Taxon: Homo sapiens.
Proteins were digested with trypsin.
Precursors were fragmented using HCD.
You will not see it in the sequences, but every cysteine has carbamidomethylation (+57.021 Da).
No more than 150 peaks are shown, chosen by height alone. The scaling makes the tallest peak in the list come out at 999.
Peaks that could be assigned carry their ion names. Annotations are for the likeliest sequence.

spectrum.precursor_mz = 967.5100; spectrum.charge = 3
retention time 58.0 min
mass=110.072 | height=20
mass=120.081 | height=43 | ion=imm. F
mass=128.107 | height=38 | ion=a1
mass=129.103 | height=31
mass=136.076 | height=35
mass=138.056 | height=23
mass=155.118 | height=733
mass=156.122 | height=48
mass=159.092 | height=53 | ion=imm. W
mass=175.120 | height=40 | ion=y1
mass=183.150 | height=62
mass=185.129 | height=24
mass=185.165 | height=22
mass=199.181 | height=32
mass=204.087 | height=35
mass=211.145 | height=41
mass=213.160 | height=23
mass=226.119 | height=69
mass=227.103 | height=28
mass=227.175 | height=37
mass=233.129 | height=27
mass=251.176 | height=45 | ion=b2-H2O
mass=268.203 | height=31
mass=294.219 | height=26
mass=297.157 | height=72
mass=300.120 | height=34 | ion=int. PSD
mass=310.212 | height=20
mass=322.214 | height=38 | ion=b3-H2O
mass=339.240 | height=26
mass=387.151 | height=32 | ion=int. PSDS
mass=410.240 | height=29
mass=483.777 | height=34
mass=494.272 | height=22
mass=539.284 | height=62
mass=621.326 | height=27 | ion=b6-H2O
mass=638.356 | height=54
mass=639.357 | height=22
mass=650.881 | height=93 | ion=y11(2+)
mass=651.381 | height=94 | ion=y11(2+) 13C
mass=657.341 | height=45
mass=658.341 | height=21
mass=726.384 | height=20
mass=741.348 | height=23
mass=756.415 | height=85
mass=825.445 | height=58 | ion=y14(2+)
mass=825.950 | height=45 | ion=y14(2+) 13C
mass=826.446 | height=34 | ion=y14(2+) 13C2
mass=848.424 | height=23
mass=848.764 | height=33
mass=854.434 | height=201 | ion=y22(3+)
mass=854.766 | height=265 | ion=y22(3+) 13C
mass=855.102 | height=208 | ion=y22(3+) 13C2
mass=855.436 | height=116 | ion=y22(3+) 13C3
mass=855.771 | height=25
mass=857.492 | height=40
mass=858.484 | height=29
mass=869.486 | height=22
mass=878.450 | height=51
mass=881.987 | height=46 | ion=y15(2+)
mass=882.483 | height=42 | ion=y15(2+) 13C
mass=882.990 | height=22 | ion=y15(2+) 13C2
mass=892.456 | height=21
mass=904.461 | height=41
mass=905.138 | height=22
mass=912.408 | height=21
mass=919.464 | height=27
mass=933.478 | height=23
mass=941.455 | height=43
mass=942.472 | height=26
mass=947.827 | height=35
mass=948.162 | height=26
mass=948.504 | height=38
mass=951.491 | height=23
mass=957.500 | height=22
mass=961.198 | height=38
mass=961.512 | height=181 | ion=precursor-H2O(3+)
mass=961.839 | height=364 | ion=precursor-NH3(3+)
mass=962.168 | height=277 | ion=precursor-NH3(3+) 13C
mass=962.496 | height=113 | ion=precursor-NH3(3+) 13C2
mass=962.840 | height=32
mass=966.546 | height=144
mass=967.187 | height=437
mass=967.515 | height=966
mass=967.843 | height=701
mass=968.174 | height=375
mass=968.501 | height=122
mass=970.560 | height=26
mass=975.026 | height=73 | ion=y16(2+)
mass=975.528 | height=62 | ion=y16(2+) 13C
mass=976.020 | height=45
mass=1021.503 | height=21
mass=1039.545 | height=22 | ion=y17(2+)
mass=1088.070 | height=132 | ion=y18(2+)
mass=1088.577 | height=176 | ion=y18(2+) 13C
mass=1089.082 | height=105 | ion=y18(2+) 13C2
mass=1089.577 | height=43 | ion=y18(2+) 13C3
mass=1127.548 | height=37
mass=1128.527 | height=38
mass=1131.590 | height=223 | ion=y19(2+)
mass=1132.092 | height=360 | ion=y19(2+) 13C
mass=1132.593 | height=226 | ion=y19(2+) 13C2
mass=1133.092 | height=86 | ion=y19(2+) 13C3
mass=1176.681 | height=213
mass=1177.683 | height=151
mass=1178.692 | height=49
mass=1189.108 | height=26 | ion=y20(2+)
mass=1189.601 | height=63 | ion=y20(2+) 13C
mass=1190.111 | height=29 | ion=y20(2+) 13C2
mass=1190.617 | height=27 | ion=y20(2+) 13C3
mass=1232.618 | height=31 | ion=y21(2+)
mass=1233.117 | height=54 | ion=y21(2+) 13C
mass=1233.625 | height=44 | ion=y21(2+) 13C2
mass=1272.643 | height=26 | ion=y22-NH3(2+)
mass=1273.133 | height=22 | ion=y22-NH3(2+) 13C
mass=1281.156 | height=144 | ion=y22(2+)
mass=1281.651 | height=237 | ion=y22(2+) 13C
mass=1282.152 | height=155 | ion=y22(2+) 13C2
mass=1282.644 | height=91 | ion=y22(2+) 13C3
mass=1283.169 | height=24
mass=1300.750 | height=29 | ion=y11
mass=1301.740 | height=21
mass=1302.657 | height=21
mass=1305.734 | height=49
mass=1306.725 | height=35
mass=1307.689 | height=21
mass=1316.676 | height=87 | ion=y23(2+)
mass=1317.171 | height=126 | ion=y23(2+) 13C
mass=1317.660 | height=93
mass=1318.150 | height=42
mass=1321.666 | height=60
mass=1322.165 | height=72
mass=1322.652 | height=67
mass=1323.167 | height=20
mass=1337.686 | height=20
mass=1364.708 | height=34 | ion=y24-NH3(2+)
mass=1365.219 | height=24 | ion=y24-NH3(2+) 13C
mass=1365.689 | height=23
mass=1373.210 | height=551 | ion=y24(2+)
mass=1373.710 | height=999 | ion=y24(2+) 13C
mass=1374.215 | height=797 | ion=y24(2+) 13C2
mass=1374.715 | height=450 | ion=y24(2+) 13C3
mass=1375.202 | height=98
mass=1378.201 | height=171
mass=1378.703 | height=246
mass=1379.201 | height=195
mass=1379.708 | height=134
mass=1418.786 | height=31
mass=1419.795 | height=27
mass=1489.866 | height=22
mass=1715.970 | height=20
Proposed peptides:
- (ac)-LLAPSDSPEWLSFDVTGVVRQWLSR 90%
Chemical formula: C133H202N34O39
Monoisotopic mass: 2899.4868 Da
Precursor error: +7.3 ppm
Intensity explained: 52%
Cleavages seen: 13 of 24
Protein: Transforming growth factor beta-1 proprotein (TGFB1, P01137)
Taxon: Homo sapiens
Measured neutral mass: 2899.508 Da
Residues the ladder does not order: S12-D14, V15-S24